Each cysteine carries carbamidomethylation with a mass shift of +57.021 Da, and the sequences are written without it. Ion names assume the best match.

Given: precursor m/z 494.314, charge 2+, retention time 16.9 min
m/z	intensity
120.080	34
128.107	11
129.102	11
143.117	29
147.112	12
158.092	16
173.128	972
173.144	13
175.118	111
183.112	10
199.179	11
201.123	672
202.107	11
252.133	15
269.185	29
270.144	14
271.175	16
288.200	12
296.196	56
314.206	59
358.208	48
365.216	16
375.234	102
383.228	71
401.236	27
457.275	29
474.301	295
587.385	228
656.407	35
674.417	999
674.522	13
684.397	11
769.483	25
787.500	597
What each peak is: {"175.118": "y1", "288.200": "y2", "375.234": "y3", "474.301": "y4", "587.385": "y5", "674.417": "y6", "787.500": "y7", "201.123": "b2", "314.206": "b3", "401.236": "b4", "158.092": "y1-17", "271.175": "y2-17", "358.208": "y3-17", "457.275": "y4-17", "656.407": "y6-18", "769.483": "y7-18", "183.112": "b2-18", "296.196": "b3-18", "383.228": "b4-18", "173.128": "a2"}
Candidate: SLISIVSLR, probable; SLISLVSLR, unlikely
I/L variants: identical fragment masses.
PTMs: none | Formula: C44H82N12O13 | Intensity explained: 95% | Backbone bonds with an ion: 7 of 8 | Stretches of unproven order: S1-L2

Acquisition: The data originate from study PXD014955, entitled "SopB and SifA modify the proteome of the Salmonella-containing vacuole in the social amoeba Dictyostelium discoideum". The study's record names Dictyostelium discoideum and Salmonella enterica subsp. enterica serovar Typhimurium str. 14028S. Recorded for this sample: fraction: gel slice 2. Peptides were produced with trypsin as the protease. The measurements used Q Exactive as the mass spectrometer and HCD for fragmentation.